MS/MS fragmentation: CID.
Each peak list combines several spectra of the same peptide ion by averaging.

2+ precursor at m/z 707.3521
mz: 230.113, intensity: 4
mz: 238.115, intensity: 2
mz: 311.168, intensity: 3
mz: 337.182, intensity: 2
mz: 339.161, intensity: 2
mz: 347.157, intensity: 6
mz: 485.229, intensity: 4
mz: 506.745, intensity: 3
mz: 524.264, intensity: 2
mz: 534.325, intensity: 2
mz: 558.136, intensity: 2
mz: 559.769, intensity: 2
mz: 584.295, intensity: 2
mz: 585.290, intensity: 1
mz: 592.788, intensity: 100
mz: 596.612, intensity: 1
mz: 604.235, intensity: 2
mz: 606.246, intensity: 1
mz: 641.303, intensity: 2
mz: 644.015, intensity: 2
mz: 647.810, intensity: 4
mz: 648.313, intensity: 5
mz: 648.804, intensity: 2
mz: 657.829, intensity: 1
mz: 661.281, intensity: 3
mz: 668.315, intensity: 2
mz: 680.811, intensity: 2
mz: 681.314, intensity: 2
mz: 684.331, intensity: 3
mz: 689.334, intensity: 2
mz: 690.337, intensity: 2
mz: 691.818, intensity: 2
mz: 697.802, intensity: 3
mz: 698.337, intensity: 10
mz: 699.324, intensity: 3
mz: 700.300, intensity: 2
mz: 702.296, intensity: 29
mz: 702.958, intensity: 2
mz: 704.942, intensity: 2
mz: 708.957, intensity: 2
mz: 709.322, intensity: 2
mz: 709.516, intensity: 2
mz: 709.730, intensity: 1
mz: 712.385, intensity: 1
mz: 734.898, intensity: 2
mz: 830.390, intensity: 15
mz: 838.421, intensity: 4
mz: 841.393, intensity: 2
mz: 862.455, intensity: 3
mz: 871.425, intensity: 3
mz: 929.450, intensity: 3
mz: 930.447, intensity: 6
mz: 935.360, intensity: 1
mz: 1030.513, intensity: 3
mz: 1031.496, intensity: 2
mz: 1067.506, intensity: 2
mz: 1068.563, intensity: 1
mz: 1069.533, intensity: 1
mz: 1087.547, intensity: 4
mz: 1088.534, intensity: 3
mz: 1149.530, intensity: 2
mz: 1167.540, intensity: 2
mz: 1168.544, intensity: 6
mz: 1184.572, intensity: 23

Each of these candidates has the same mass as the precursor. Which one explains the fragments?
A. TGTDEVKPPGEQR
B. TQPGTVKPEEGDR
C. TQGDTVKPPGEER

Candidate B, TQPGTVKPEEGDR.

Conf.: very high, 99%
Fragment assignments: 347.16 [y3], 702.30 [y6], 830.39 [y7], 929.45 [y8], 1030.51 [y9], 1087.55 [y10], 1184.57 [y11], 592.79 [y11 2+], 230.11 [b2], 485.23 [b5], 584.30 [b6], 712.39 [b7], 1067.51 [b10], 506.75 [y9-H2O 2+], 1069.53 [y10-H2O], 1167.54 [y11-NH3], 647.81 [y12-H2O 2+], 648.31 [y12-NH3 2+], 698.34 [precursor-H2O 2+], 585.29 [b6 M+1], 648.80 [y12-NH3 2+ M+1], 1088.53 [y10 M+1]